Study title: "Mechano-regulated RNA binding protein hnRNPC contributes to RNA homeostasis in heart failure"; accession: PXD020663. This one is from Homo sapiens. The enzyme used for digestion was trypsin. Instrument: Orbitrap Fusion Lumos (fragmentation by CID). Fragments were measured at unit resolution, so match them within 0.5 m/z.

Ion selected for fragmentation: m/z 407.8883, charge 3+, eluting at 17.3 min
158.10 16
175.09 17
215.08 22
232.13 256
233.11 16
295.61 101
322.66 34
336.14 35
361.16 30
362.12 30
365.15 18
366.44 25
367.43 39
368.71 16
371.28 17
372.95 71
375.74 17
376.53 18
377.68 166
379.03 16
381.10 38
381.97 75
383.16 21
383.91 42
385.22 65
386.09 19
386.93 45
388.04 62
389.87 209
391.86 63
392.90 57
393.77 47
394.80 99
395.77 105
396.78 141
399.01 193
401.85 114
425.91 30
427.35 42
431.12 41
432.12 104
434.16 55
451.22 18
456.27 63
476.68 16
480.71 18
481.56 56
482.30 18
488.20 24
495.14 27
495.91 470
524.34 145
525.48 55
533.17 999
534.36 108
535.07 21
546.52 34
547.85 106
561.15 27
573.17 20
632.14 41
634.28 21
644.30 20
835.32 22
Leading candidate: [+304.2071]-ERAEAEGR
How sure: confident
Modified residues: a TMTpro tag on the N-terminus; Elemental formula: C43[13C]7H85N15[15N]2O18; Monoisotopic mass: 1220.6434 Da; Precursor mass error: -0.3 ppm; Intensity explained: 32%; Bond coverage: 7 of 7; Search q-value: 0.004; Protein match: Myosin-14 (MYH14, Q7Z406); Taxon: Homo sapiens; Order not shown by the fragments: none
Peak labels: 232.13 -> y2 | 361.16 -> y3 | 432.12 -> y4 | 561.15 -> y5 | 632.14 -> y6 | 394.80 -> y7^2+ | 434.16 -> b1 | 295.61 -> b2^2+ | 395.77 -> b4^2+ | 495.91 -> b6^2+ | 524.34 -> b7^2+ | 215.08 -> y2-NH3 | 644.30 -> b3-NH3 | 401.85 -> precursor-H2O^3+